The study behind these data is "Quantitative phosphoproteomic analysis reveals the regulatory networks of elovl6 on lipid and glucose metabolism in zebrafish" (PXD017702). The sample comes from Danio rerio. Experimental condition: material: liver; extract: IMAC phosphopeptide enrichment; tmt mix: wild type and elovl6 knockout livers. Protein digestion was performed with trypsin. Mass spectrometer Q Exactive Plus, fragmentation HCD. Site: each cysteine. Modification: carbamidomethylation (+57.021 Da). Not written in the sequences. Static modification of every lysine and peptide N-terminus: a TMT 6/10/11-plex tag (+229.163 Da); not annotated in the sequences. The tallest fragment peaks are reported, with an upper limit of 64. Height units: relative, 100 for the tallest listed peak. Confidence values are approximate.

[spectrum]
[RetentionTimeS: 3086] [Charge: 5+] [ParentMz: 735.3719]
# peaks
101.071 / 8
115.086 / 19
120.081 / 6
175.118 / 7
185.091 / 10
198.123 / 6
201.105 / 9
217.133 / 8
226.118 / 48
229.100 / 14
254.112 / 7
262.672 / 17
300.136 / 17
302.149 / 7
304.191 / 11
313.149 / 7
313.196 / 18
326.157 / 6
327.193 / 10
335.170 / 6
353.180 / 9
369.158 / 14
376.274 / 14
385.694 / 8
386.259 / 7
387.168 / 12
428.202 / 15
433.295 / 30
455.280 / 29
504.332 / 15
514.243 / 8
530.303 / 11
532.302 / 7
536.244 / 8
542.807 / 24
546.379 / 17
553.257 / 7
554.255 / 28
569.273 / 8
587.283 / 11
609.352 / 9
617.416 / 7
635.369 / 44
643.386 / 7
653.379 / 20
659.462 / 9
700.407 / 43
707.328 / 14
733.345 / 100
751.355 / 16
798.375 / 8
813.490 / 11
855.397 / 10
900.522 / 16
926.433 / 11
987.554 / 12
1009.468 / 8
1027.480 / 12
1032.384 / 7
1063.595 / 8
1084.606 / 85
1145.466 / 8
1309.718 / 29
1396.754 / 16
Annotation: 175.118 [y1 +R], 530.303 [y4 +NQL], 643.386 [y5 +L], 700.407 [y6 +G], 813.490 [y7 +L], 900.522 [y8 +S], 987.554 [y9 +S], 1084.606 [y10 +P], 542.807 [y10(2+)], 1309.718 [y12 +PQ], 1396.754 [y13 +S], 386.259 [b2 +GV], 553.257 [b3 +S(ph)], 751.355 [b5 +PT], 455.280 [b3-H3PO4], 653.379 [b5-H3PO4], 733.345 [b5-H2O], 185.091 [int PS], 198.123 [int PQ-CO], 201.105 [int PM-CO], 226.118 [int PQ], 229.100 [int PM], 300.136 [int PMA], 302.149 [int PFG], 313.149 [int SPQ], 353.180 [int PPSA], 387.168 [int PMAS], 554.255 [int PPSASN], 587.283 [int PMASIS], 101.071 [Q immonium], 120.081 [F immonium]
Sequence: GVS(ph)PTPPSASNPFGATPMASISPQPSSLGLNQLR
Reliability: 0.90
Also possible: none close
Theoretical neutral mass: 3671.8222 Da
Error: +0.3 ppm
Intensity explained: 61%
Bond coverage: 13 of 33
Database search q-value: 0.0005
Precursor neutral mass: 3671.823 Da
Residues whose order the peaks leave open: G1-V2, P4-T5, P6-I21, P23-Q24, N31-L33